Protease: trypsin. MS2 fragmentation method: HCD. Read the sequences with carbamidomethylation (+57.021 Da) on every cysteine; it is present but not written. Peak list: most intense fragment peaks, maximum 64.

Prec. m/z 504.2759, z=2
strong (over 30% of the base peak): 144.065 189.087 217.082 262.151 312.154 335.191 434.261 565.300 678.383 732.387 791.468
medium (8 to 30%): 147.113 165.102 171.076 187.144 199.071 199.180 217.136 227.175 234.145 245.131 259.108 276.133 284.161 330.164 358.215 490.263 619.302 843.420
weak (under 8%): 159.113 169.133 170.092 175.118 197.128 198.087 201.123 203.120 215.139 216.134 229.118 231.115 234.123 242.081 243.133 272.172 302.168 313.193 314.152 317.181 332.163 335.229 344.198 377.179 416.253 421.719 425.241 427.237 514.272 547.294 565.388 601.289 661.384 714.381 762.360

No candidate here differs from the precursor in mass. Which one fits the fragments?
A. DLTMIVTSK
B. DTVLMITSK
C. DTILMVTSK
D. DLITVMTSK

C

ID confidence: 0.99
Fragment matches: 147.113 -> y1, 234.145 -> y2, 335.191 -> y3, 434.261 -> y4, 565.300 -> y5, 678.383 -> y6, 791.468 -> y7, 217.082 -> b2, 330.164 -> b3, 216.134 -> y2-H2O, 317.181 -> y3-H2O, 416.253 -> y4-H2O, 547.294 -> y5-H2O, 199.071 -> b2-H2O, 312.154 -> b3-H2O, 425.241 -> b4-H2O, 843.420 -> b8-H2O, 189.087 -> a2, 302.168 -> a3, 187.144 -> int(TI-CO), 197.128 -> int(TI-H2O), 199.180 -> int(IL-CO), 201.123 -> int(VT), 203.120 -> int(MV-CO), 215.139 -> int(TI), 217.136 -> int(LM-CO), 227.175 -> int(IL), 231.115 -> int(MV), 245.131 -> int(LM), 314.152 -> int(MVT-H2O), 332.163 -> int(MVT), 344.198 -> int(LMV), 358.215 -> int(ILM)
Probable co-eluting peptide: FQIEIDSR [z=2] - 175.118 -> y1, 262.151 -> y2, 276.133 -> b2, 377.179 -> y3, 490.263 -> y4, 619.302 -> y5, 732.387 -> y6